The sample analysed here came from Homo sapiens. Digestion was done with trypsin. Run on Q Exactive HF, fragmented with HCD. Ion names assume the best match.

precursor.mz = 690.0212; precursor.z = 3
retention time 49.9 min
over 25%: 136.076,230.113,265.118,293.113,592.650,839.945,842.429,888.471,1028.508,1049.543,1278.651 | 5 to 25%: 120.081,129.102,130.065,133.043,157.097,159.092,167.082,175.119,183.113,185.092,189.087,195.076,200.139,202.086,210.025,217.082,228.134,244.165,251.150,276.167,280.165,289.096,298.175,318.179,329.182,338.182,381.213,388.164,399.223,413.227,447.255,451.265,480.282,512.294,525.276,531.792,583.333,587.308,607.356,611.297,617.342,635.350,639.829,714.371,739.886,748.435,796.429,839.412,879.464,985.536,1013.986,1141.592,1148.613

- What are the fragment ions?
  175.119 is y(1) +R; 276.167 is y(2) +T; 413.227 is y(3) +H; 512.294 is y(4) +V; 583.333 is y(5) +A; 714.371 is y(6) +M; 842.429 is y(7) +Q; 1028.508 is y(8) +W; 1141.592 is y(9) +L; 1278.651 is y(10) +H; 639.829 is y(10)^2; 739.886 is y(12)^2 +TV; 796.429 is y(13)^2 +I; 839.945 is y(14)^2 +S; 888.471 is y(15)^2 +P; 592.650 is y(15)^3; 293.113 is b(2) +YE; 879.464 is y(15)-H2O^2; 265.118 is a(2); 157.097 is int(PS-CO); 167.082 is int(PS-H2O); 185.092 is int(PS); 251.150 is int(HL); 280.165 is int(PSI-H2O); 298.175 is int(PSI); 338.182 is int(TVH); 399.223 is int(PSIT); 451.265 is int(ITVH); 635.350 is int(PSITVH); 136.076 is immonium Y; 159.092 is immonium W

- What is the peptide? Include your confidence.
  YEPSITVHLWQMAVHTR - secure, 99%